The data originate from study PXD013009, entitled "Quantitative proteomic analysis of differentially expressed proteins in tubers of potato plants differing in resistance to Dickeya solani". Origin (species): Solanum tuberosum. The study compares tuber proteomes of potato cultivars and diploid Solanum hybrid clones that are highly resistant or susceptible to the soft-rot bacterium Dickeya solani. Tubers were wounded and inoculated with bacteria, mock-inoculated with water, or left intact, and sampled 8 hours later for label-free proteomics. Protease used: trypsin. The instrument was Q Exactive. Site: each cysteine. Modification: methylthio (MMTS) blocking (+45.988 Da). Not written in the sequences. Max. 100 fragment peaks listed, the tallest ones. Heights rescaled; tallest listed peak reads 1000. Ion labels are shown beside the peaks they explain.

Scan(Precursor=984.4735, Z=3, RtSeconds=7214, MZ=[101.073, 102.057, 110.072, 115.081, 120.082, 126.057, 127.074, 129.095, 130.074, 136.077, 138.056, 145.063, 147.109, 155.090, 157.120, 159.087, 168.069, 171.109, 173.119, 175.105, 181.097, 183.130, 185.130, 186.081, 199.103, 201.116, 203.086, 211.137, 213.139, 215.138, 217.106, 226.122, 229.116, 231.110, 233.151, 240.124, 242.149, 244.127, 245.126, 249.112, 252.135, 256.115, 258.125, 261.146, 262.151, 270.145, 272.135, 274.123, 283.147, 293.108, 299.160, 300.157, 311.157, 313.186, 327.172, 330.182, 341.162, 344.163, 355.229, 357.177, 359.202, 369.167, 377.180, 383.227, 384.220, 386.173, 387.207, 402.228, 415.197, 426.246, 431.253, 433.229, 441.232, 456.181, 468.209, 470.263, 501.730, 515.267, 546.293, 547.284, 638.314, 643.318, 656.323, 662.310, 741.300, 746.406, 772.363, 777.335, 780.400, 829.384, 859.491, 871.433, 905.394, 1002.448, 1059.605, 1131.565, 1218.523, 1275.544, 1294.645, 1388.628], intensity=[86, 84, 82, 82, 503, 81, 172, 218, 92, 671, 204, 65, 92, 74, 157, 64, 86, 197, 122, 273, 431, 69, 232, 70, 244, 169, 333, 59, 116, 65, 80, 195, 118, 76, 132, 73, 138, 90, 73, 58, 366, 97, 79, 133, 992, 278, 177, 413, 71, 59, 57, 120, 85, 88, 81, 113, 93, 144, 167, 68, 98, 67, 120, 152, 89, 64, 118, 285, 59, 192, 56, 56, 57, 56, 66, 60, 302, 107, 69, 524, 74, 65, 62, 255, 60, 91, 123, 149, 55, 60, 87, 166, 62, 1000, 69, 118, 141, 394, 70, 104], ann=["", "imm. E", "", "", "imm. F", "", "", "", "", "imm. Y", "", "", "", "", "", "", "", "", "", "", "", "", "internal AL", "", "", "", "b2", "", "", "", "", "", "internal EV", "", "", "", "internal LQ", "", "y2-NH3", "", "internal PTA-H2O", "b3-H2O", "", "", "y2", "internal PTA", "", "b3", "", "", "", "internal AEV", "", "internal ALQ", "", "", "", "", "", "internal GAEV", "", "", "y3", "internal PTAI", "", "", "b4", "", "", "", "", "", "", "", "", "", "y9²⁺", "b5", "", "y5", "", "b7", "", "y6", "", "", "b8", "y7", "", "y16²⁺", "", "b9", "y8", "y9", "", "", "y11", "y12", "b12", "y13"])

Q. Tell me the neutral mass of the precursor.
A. Take the m/z, subtract 1.00728, multiply what remains by 3, and you get 2950.399 Da.

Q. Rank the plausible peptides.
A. AMALQGAEVLFYPTAIGSEPQDDGLDSR, near certain, 99%

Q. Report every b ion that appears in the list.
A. b2, b3, b4, b5, b7, b8, b9 and b12.

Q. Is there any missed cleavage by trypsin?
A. No.

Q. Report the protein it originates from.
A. N-carbamoylputrescine amidase (CPA, Q3HVN1), residues 168 to 195; number of other genes with the same peptide: 1.

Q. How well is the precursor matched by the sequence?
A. Error -1.1 ppm vs. calculated m/z 984.4746.